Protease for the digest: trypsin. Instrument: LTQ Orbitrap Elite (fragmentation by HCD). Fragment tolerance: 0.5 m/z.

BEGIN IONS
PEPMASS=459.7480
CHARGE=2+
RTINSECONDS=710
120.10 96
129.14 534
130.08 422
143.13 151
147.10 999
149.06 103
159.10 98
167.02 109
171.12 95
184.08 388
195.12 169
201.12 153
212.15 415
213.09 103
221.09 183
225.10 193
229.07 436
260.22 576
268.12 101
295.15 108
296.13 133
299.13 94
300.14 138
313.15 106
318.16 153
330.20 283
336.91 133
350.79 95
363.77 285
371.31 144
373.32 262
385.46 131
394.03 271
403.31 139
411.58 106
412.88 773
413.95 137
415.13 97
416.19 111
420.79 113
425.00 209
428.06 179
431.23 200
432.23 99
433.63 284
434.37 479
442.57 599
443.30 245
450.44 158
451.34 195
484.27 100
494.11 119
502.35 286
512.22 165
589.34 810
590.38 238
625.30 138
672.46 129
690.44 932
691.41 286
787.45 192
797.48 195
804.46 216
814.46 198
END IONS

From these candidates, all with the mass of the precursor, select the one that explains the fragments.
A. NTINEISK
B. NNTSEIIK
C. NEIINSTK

Candidate B.

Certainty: 99%
Fragment assignments:
129.14  y1-H2O
147.10  y1
201.12  a2
212.15  b2-NH3
229.07  b2
260.22  y2
295.15  y5 2+
313.15  b3-NH3
330.20  b3
373.32  y3
502.35  y4
589.34  y5
590.38  y5 isotope
690.44  y6
691.41  y6 isotope
787.45  y7-NH3
804.46  y7